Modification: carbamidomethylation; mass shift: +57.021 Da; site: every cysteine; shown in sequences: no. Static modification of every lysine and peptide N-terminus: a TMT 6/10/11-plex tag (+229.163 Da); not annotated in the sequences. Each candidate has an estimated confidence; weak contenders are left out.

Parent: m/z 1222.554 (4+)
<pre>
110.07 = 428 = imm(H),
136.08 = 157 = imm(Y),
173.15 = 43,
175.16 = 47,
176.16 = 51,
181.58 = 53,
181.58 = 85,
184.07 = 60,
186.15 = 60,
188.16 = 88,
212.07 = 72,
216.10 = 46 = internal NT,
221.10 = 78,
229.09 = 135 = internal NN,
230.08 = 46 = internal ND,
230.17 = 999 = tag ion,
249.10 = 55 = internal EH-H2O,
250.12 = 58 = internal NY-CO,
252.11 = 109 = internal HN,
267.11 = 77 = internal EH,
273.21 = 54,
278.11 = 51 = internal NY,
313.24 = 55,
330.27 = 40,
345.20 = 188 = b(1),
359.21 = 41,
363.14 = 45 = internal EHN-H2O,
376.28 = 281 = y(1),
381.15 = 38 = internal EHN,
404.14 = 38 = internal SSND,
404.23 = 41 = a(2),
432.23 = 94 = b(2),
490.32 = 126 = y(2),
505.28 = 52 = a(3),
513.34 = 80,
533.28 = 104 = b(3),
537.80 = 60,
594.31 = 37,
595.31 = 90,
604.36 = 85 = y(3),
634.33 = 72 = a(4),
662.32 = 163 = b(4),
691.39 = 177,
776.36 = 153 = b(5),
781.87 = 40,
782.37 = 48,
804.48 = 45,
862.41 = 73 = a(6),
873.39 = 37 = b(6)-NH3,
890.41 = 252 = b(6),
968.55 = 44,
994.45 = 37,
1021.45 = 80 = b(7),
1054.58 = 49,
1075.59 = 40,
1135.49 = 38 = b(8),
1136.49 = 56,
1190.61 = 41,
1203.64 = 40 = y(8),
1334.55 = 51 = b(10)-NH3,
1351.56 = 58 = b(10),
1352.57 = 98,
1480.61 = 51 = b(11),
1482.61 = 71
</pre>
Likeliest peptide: DSTENNMNTDEHNYYNNGNISSNDLENNIQTNNRNNNK 90%
Modifications: only the fixed ones | Chemical formula: C190[13C]8H306N62[15N]2O79S | Theoretical neutral mass: 4886.1824 Da | Bonds covered: 14 of 37 | Source protein: Novel putative transporter 1, putative (PF3D7_0104800, Q8I291) | Protein's organism: Plasmodium falciparum | Precursor neutral mass: 4886.187 Da | Order not shown by the fragments: T9-D10, H12-Q30, T31-N35

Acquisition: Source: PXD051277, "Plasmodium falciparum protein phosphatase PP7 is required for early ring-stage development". Species: Plasmodium falciparum 3D7. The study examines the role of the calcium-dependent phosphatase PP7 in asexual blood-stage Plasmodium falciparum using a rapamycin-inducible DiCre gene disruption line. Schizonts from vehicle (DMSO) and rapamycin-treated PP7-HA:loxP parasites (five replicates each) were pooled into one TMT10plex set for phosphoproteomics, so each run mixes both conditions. Recorded for this sample: strain: 3D7 DiCre PP7-HA:loxP; material: schizonts (saponin-lysed parasite pellet); medium: RPMI 1640 with Albumax II in human erythrocytes; extract: SMOAC phosphopeptide enrichment, basic reversed-phase fractionation; tmt channels: vehicle (DMSO) vs rapamycin-induced PP7 disruption, 5 each; fraction: fraction 4. Proteolysis was carried out with trypsin. The mass spectrometer used was Orbitrap Eclipse, with HCD as the fragmentation method.